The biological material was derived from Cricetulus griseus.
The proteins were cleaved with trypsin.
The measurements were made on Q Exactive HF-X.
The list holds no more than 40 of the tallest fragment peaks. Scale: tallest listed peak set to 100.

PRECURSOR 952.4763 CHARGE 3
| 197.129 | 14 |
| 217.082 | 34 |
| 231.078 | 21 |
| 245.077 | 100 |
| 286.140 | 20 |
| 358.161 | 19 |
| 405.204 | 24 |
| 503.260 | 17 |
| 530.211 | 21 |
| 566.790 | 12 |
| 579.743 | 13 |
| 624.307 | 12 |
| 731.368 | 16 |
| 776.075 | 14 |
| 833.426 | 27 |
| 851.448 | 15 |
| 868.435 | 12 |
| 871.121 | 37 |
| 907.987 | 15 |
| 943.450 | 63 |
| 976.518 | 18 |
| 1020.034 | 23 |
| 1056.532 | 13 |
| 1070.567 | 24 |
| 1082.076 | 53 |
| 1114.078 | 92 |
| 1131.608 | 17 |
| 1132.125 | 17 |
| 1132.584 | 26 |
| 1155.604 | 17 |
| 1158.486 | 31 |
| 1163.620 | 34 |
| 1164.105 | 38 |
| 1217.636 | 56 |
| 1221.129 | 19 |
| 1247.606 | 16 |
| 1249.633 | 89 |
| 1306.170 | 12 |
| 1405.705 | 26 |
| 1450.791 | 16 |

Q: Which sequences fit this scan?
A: DEIGN(+0.98)VSTSHLLILDDSVEM(+15.99)EIRPR
Confidence: 98%

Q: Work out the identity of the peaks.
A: y(9) 1132.584; y(9)²⁺ 566.790; y(10) 1247.606; y(10)²⁺ 624.307; y(14)²⁺ 851.448; y(15)²⁺ 907.987; y(16)²⁺ 976.518; y(17)²⁺ 1020.034; y(18)²⁺ 1070.567; y(19)²⁺ 1114.078; y(20)²⁺ 1163.620; y(21)²⁺ 1221.129; y(22)²⁺ 1249.633; y(22)³⁺ 833.426; y(23)²⁺ 1306.170; y(23)³⁺ 871.121; b(2) 245.077; b(3) 358.161; b(5) 530.211; y(19)-CH4SO²⁺ 1082.076; y(20)-CH4SO²⁺ 1131.608; y(22)-CH4SO²⁺ 1217.636; a(2) 217.082; IGN(+0.98) internal 286.140